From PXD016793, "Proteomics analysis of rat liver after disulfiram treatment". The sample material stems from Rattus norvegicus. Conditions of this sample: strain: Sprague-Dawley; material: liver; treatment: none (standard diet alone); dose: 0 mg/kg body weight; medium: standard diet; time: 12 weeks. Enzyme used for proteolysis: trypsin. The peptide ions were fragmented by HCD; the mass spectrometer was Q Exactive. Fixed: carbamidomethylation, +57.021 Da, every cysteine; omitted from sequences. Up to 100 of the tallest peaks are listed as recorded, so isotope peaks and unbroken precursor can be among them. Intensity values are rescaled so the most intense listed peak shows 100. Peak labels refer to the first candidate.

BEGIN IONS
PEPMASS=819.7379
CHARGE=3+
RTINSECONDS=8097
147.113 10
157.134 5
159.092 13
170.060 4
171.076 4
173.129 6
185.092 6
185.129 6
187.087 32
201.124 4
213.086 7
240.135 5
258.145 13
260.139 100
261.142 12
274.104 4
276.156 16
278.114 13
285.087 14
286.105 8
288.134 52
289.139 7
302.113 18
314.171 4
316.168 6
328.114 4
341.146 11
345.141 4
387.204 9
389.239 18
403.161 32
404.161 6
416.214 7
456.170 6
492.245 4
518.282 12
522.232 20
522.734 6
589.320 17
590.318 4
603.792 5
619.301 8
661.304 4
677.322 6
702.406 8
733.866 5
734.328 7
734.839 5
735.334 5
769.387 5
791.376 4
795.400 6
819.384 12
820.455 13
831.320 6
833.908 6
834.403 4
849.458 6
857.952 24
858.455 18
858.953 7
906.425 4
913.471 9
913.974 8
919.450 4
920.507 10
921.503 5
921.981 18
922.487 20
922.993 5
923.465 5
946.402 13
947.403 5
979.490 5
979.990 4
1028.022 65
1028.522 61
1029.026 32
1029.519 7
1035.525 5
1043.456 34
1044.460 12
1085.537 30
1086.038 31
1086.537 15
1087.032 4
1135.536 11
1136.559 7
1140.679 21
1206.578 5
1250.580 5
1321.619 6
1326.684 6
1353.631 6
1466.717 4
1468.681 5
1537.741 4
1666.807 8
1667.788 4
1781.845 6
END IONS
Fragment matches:
| m/z | ion |
|---|---|
| 147.113 | y1 +K |
| 276.156 | y2 +E |
| 389.239 | y3 +I |
| 518.282 | y4 +E |
| 589.320 | y5 +A |
| 702.406 | y6 +L |
| 849.458 | y7 +F |
| 920.507 | y8 +A |
| 1035.525 | y9 +D |
| 857.952 | y15++ |
| 921.981 | y16++ +Q |
| 979.490 | y17++ +D |
| 1028.022 | y18++ +P |
| 1085.537 | y19++ +D |
| 288.134 | b2 +TW |
| 403.161 | b3 +D |
| 1321.619 | b11 |
| 661.304 | b11++ |
| 258.145 | y2-H2O |
| 913.471 | y16-NH3++ |
| 260.139 | a2 |
| 157.134 | internal LA-CO |
| 185.092 | internal DP-CO |
| 185.129 | internal LA |
| 213.086 | internal DP |
| 302.113 | internal WD |
| 314.171 | internal LAE |
| 328.114 | internal DPD |
| 341.146 | internal PDQ |
| 456.170 | internal DPDQ |
| 159.092 | immonium W |
| 261.142 | a2 isotope |
| 289.139 | b2 isotope |
| 404.161 | b3 isotope |
| 858.455 | y15++ isotope |
| 858.953 | y15++ 2nd isotope |
| 913.974 | y16-NH3++ isotope |
| 921.503 | y8 isotope |
| 922.487 | y16++ isotope |
| 922.993 | y16++ 2nd isotope |
| 979.990 | y17++ isotope |
| 1028.522 | y18++ isotope |
| 1029.026 | y18++ 2nd isotope |
| 1029.519 | y18++ 3rd isotope |
| 1086.038 | y19++ isotope |
| 1086.537 | y19++ 2nd isotope |
| 1087.032 | y19++ 3rd isotope |
Potential peptides:
* TWDPDQPPRDLTDAFLAEIEK, high
Precursor error: +2.4 ppm | Matched intensity: 65% | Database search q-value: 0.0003 | Taxon: Rattus norvegicus | Precursor neutral mass: 2456.192 Da